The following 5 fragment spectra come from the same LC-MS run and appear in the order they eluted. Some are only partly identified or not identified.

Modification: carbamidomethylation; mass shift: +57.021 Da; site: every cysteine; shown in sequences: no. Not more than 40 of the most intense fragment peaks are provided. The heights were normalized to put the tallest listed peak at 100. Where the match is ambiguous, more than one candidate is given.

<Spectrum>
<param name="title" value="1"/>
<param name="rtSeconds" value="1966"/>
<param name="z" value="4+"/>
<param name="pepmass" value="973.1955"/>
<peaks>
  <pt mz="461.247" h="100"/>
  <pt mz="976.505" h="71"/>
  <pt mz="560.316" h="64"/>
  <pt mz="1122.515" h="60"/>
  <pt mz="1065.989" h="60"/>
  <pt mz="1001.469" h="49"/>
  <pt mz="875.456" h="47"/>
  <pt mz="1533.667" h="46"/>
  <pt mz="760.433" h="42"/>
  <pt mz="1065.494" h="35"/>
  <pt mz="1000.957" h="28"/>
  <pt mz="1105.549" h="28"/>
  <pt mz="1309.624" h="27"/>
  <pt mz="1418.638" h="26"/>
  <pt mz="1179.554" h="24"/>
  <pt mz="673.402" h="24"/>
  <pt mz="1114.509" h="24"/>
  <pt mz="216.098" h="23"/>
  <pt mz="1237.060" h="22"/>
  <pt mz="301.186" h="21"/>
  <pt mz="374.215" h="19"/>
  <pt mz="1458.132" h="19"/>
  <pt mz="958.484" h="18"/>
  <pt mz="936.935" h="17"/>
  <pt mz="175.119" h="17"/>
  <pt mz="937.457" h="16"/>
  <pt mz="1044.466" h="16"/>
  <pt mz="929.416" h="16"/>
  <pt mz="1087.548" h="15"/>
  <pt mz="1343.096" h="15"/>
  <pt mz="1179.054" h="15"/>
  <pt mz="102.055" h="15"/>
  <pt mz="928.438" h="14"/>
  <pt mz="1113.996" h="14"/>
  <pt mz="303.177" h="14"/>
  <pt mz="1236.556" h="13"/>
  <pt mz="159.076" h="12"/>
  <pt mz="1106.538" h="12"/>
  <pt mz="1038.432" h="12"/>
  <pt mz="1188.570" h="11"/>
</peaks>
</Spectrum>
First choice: TGGIGDSRPPSFHPHAGGGSQENLDN[Ammonia-loss]DTETDSLVSAQR (more likely than not, 70%) or other (less likely, 30%)
Fragment assignments: 102.055 (imm. E); 159.076 (b2); 175.119 (y1); 216.098 (b3); 303.177 (y2); 374.215 (y3); 461.247 (y4); 560.316 (y5); 673.402 (y6); 760.433 (y7); 875.456 (y8); 936.935 (b20^2+); 976.505 (y9); 1065.494 (b22^2+); 1065.989 (b22^2+ iso1); 1087.548 (y10-H2O); 1105.549 (y10); 1113.996 (b23-NH3^2+); 1122.515 (b23^2+); 1179.054 (b24^2+); 1179.554 (b24^2+ iso1); 1236.556 (b25^2+); 1237.060 (b25^2+ iso1); 1309.624 (b13); 1418.638 (y13); 1533.667 (y14)

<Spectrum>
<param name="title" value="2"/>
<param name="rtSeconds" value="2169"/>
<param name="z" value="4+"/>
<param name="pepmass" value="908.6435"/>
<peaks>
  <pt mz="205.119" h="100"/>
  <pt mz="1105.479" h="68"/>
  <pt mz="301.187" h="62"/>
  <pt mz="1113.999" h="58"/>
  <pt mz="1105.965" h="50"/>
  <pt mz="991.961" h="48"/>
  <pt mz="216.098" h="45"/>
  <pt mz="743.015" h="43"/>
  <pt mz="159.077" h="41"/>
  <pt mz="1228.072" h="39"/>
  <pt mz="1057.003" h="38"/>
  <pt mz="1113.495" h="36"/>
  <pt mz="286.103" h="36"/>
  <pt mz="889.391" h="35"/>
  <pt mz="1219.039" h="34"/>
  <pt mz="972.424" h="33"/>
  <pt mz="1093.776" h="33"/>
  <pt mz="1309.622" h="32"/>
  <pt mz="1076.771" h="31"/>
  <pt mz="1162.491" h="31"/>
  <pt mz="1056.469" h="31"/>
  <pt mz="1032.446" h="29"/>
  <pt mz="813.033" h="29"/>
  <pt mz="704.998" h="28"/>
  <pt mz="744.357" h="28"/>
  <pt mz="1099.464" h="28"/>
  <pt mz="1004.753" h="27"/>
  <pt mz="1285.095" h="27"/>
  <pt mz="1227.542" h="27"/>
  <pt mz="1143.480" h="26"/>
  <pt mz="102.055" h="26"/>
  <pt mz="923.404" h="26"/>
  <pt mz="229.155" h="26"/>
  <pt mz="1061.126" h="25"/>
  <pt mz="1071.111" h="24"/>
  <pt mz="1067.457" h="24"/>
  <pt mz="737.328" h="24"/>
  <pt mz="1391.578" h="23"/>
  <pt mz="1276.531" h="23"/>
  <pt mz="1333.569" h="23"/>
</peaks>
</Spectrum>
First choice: TGGIGDSRPPSFHPHAGGGS[Phospho]QENLDNDTETDSLVS (highly likely, 85%) or other (less likely, 15%)
Modifications: phosphorylation on S20 | Monoisotopic mass: 3630.5496 Da | Bonds covered: 10 of 34 | Organism: Homo sapiens | Peptide ends: one end was not made by the enzyme
Fragment assignments: 102.055 (imm. E); 159.077 (b2); 205.119 (y2); 216.098 (b3); 737.328 (b22^3+); 744.357 (b8); 813.033 (b24^3+); 889.391 (b26^3+); 991.961 (b21-H3PO4^2+); 1032.446 (b21-NH3^2+); 1056.469 (b22-H3PO4^2+); 1105.479 (b22^2+); 1113.495 (b23-H3PO4^2+); 1113.999 (b23-H3PO4^2+ iso1); 1162.491 (b23^2+); 1219.039 (b24^2+); 1227.542 (b25-H3PO4^2+); 1276.531 (b25^2+); 1309.622 (b13); 1333.569 (b26^2+)

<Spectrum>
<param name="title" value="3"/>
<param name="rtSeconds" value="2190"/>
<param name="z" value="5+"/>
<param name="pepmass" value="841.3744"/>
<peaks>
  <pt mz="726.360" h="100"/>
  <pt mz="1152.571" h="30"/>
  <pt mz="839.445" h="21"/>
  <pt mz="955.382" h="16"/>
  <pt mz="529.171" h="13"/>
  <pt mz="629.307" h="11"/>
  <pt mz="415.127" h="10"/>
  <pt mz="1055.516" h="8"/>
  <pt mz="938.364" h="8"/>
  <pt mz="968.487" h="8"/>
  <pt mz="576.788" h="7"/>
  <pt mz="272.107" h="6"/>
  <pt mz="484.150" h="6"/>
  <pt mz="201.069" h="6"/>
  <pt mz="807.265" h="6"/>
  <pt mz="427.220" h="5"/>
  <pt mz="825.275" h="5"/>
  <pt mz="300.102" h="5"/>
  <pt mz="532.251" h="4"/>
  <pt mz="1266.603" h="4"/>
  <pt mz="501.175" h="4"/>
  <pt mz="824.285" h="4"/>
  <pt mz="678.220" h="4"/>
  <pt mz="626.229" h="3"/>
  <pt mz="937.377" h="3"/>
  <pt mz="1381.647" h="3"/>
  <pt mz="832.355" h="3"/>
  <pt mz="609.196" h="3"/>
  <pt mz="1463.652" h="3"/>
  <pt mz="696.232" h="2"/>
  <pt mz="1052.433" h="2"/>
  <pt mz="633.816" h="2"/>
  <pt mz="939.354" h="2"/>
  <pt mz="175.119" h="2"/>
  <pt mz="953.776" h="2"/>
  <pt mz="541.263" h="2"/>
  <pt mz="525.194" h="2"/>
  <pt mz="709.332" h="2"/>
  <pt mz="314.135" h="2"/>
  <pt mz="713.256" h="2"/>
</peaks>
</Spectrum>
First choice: CFNGRVVSWLVSAEGS[Phospho]HPDPAPFCADNPSELPPPMER (less likely, 30%) or CFNGRVVS[Phospho]WLVSAEGSHPDPAPFCADNPSELPPPMER (less likely, 30%) or CFNGRVVSWLVS[Phospho]AEGSHPDPAPFCADNPSELPPPMER (less likely, 30%)
The fragments leave the site open.
Organism: Homo sapiens
Fragment assignments, taking the likeliest candidate: 175.119 (y1); 314.135 (internal PSE); 427.220 (internal PSEL); 532.251 (y4); 576.788 (y10^2+); 629.307 (y5); 633.816 (y11^2+); 709.332 (y6-NH3); 726.360 (y6); 839.445 (y7); 968.487 (y8); 1055.516 (y9); 1152.571 (y10); 1266.603 (y11); 1381.647 (y12)

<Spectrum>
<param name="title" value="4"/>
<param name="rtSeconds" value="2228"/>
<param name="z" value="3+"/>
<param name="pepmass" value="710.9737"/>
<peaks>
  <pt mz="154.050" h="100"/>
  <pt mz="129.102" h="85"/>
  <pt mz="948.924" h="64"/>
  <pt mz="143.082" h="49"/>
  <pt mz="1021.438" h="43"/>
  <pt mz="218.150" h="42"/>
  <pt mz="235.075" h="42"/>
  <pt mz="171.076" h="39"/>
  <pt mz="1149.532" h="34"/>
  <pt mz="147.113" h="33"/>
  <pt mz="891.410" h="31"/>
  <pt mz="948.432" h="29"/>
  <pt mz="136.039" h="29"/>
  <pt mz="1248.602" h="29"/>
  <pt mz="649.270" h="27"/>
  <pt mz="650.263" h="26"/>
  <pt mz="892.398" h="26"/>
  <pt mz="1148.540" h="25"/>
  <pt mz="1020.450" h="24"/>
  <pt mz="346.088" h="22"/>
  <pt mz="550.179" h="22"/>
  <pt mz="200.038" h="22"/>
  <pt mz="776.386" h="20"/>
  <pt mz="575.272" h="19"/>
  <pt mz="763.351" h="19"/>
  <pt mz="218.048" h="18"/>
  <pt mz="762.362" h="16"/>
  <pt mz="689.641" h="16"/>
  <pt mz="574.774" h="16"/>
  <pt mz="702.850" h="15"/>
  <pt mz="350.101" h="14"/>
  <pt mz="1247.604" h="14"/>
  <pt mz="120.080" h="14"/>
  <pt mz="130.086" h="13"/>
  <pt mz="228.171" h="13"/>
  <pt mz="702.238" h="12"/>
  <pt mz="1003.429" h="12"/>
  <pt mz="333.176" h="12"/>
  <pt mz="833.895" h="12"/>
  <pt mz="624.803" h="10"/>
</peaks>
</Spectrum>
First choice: SM[Oxidation]DDDFGVVKEEISDDN[Deamidated]AK (almost certain, 99%)
Modifications: oxidation on M2 and deamidation on N17 | Monoisotopic mass: 2129.8947 Da | Bonds covered: 14 of 18 | Organism: Homo sapiens
Fragment assignments: 120.080 (imm. F); 129.102 (y1-H2O); 130.086 (y1-NH3); 147.113 (y1); 171.076 (b2-CH4SO); 218.150 (y2); 228.171 (internal VK); 235.075 (b2); 333.176 (y3); 346.088 (internal DDD); 350.101 (b3); 575.272 (y10^2+); 624.803 (y11^2+); 650.263 (y6); 689.641 (precursor-CH4SO^3+); 702.850 (y13^2+); 763.351 (y7); 776.386 (y14^2+); 833.895 (y15^2+); 891.410 (y16^2+); 892.398 (y8); 948.924 (y17^2+); 1003.429 (y9-H2O); 1021.438 (y9); 1149.532 (y10); 1248.602 (y11)

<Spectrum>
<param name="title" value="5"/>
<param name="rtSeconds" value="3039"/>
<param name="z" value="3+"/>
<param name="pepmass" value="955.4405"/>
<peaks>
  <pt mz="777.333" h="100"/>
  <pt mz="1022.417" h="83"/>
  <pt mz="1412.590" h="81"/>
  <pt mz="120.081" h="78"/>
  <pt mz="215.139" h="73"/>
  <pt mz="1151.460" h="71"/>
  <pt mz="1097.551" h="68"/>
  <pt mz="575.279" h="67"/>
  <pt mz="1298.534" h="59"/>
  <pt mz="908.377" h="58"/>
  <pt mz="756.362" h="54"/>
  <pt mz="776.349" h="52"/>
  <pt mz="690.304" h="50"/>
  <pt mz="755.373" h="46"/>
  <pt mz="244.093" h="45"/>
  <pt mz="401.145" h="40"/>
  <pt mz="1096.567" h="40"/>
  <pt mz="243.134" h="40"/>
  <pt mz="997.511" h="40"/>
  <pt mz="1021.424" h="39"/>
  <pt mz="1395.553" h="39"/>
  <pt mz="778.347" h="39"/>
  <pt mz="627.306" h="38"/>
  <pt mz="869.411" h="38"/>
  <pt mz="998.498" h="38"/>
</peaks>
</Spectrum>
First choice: IEPGDMLLQVNEINFENMSN[Deamidated]DDAVR (almost certain, 98%)
Modifications: deamidation on N20 | Monoisotopic mass: 2863.3004 Da | Bonds covered: 12 of 24 | Organism: Homo sapiens
Fragment assignments: 120.081 (imm. F); 215.139 (a2); 243.134 (b2); 244.093 (internal NE); 401.145 (internal PGDM); 575.279 (y5); 690.304 (y6); 756.362 (b7); 777.333 (y7); 908.377 (y8); 997.511 (b9); 1022.417 (y9); 1096.567 (b10); 1151.460 (y10); 1298.534 (y11); 1395.553 (y12-NH3); 1412.590 (y12)

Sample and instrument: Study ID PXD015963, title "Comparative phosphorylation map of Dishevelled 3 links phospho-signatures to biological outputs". The sample material stems from Homo sapiens. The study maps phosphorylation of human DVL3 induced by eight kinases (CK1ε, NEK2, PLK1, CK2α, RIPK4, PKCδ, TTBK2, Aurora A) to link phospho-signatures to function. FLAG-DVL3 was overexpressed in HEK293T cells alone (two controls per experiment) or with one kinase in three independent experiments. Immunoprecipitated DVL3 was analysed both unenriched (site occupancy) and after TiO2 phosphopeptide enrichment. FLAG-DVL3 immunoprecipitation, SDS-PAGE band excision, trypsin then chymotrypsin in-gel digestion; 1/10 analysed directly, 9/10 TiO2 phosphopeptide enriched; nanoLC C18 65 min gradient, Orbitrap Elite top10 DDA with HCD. Sample conditions: strain: HEK293T; material: cells, anti-FLAG immunoprecipitate (DVL3 gel band); genotype: FLAG-DVL3 overexpression; treatment: RIPK4 co-expression; extract: TiO2 phosphopeptide enrichment. Cleaved with trypsin. Spectra from LTQ Orbitrap Elite, fragmentation method HCD.